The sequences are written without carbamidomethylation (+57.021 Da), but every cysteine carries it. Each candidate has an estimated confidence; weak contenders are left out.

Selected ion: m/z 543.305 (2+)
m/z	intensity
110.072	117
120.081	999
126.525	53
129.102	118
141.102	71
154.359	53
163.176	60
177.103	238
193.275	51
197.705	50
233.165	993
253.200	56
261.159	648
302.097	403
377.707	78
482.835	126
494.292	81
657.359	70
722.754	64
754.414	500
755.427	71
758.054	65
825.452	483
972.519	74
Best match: LFAPYSIFK
Estimated confidence: 0.99
PTMs: none
Molecular formula: C56H80N10O12
Calculated monoisotopic mass: 1084.5957 Da
Intensity explained: 73%
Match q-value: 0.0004
Observed mass: 1084.595 Da
Order not fixed by the main ion series: S6-K9
Ion assignments:
| m/z | ion |
|---|---|
| 120.08 | imm F |
| 129.10 | y1-18 |
| 233.17 | a2 |
| 261.16 | b2 |
| 377.71 | y6(2+) |
| 494.29 | y4 |
| 657.36 | y5 |
| 754.41 | y6 |
| 825.45 | y7 |
| 972.52 | y8 |

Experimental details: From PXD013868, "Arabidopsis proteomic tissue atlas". Sampled organism(s): Arabidopsis thaliana. Sample details: strain: Columbia-0; genotype: wild type. Cleavage enzyme: trypsin. Acquired on Q Exactive HF with HCD.